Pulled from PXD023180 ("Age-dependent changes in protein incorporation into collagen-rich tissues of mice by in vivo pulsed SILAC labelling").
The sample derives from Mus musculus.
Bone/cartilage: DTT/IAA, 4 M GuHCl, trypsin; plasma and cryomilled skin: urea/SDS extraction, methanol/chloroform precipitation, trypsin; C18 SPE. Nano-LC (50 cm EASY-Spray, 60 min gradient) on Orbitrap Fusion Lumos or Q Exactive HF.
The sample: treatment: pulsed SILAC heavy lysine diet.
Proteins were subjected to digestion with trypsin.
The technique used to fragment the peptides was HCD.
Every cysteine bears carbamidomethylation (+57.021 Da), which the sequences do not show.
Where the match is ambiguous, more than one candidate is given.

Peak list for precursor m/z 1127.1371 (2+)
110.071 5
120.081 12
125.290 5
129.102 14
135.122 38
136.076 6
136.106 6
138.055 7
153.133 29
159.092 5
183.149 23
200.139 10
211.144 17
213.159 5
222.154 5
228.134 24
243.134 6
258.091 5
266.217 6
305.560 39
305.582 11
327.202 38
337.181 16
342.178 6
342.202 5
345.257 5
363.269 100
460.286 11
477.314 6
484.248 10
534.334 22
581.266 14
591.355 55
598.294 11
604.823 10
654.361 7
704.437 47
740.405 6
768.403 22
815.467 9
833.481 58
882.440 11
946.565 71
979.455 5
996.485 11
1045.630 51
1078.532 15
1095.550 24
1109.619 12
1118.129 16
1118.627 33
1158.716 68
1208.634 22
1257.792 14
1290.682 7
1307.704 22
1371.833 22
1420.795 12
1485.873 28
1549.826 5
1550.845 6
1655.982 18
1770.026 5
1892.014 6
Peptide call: K(+6)SDFNGLNNVLVIELGGNPLK(+6)
Chance of being right: 0.99
Alternative assignments: none
Mods: a heavy SILAC label on K1 and a heavy SILAC label on K21
Formula: C88[13C]12H165N27O31
Theoretical neutral mass: 2252.2567 Da
Precursor error: +1.3 ppm
Explained intensity: 90%
From protein: Decorin (Dcn, P28654)
Precursor neutral mass: 2252.260 Da
Residues whose order the peaks leave open: K1-S2, G6-L7
Peak annotations:
153.133	y1 +K(+6)
266.217	y2 +L
363.269	y3 +P
477.314	y4 +N
534.334	y5 +G
591.355	y6 +G
704.437	y7 +L
833.481	y8 +E
946.565	y9 +I
1045.630	y10 +V
1158.716	y11 +L
1257.792	y12 +V
1371.833	y13 +N
1485.873	y14 +N
1655.982	y16 +GL
1770.026	y17 +N
222.154	b2 +K(+6)S
337.181	b3 +D
484.248	b4 +F
598.294	b5 +N
768.403	b7 +GL
882.440	b8 +N
996.485	b9 +N
1095.550	b10 +V
1208.634	b11 +L
604.823	b11^2+
1307.704	b12 +V
654.361	b12^2+
1420.795	b13 +I
1549.826	b14 +E
135.122	y1-H2O
136.106	y1-NH3
345.257	y3-H2O
460.286	y4-NH3
815.467	y8-H2O
581.266	b5-NH3
979.455	b9-NH3
1078.532	b10-NH3
1290.682	b12-NH3
740.405	a7
1118.129	precursor-H2O^2+
1118.627	precursor-NH3^2+
183.149	PL-CO internal
200.139	LN-CO internal
211.144	PL internal
213.159	VL internal
228.134	LN internal
243.134	IE internal
327.202	NVL internal
342.178	LNN internal
342.202	VIE internal
120.081	immonium F